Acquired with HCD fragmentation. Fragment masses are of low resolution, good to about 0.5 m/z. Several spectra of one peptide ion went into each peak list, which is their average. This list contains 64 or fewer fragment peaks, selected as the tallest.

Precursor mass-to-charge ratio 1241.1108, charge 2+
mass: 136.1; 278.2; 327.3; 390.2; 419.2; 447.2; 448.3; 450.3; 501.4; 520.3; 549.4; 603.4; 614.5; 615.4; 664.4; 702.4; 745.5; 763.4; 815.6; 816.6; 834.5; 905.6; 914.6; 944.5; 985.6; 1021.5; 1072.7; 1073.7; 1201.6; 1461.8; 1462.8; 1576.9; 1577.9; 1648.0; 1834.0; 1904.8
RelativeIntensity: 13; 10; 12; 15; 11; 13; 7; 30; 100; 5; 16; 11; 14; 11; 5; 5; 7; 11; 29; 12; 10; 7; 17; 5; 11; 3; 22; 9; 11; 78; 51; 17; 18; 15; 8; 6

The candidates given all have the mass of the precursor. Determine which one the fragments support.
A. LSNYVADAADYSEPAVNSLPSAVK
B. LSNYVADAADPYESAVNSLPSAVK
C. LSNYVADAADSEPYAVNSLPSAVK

B. b and y ions matched: 13 for A, 15 for B and 13 for C.

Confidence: near certain, 99%
Ion assignments:
501.4,y5
1461.8,y14
1462.8,y14 isotope
450.3,a4
815.6,y8
1072.7,y11
1577.9,y15 isotope
1576.9,y15
914.6,y9
549.4,a5
1648.0,y16
614.5,y6
136.1,Y immonium
816.6,y8 isotope
763.4,b7
1201.6,y12
985.6,y10
834.5,b8
1073.7,y11 isotope
1834.0,y18
905.6,b9
745.5,b7-H2O
1904.8,y19